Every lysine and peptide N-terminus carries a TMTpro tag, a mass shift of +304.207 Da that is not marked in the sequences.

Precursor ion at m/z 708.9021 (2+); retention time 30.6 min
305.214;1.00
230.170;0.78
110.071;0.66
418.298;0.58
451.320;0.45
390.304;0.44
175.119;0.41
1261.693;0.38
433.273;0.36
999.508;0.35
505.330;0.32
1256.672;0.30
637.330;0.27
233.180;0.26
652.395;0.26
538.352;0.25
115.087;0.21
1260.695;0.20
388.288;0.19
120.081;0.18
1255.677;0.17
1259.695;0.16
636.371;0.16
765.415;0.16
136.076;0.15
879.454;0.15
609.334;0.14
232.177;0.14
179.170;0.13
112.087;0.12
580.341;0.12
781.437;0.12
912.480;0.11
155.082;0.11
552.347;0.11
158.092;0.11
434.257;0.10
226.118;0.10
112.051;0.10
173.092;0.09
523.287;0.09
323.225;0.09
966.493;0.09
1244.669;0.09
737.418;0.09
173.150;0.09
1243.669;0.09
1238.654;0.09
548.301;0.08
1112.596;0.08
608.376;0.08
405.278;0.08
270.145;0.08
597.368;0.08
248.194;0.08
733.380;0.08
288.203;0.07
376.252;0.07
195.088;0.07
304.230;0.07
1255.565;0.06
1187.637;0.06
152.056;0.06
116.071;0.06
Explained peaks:
  451.32 y1 +K
  538.35 y2 +S
  652.40 y3 +N
  781.44 y4 +E
  912.48 y5 +M
  999.51 y6 +S
  418.30 b1 +I
  505.33 b2 +S
  636.37 b3 +M
  765.42 b4 +E
  879.45 b5 +N
  966.49 b6 +S
  390.30 a1
  608.38 a3
  737.42 a4
  305.21 tag ion
Best hit: ISMENSK
How sure: 0.99
Competing matches: none found
Chemical formula: C48[13C]14H107N11[15N]4O19S
Explained intensity: 38%
Backbone bonds with an ion: 6 of 6
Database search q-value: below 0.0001
Species: Homo sapiens
Neutral mass: 1415.790 Da
Stretches of unproven order: none

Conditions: Source species: Homo sapiens. LNCaP nuclear lysates treated with RNA ligands; SPROX, TPP or triple helix pulldown; iFASP digestion, TMT 16-plex labelling, offline C18 cleanup; LC-MS/MS on Orbitrap Exploris 480. The sample: strain: LNCaP; material: nuclear lysate. Proteolytic enzyme: trypsin. Acquired on Orbitrap Exploris 480 with HCD.